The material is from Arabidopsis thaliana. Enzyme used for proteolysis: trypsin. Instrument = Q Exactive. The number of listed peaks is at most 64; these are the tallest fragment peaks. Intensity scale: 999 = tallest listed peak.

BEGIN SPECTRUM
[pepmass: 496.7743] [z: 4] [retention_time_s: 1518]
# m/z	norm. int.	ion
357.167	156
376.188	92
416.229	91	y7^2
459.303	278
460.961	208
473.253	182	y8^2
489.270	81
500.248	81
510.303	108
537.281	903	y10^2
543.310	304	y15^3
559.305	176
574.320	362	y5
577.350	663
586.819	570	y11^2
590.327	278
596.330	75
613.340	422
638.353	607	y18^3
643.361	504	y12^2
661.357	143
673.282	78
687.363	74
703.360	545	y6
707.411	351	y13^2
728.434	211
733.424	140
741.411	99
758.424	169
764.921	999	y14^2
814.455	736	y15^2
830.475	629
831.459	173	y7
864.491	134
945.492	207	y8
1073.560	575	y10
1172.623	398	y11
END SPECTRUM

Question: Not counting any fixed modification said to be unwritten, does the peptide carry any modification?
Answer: No, none to report.

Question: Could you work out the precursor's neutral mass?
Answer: It comes to 1983.068 Da, via (m/z − 1.00728) × 4.

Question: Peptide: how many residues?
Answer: The peptide is 19 residues long.

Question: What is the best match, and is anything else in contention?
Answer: AGEVVDKLVGANKEDLQAK, probability 99%

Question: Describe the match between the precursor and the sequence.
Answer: With a calculated m/z of 496.7732, the error comes to +2.2 ppm.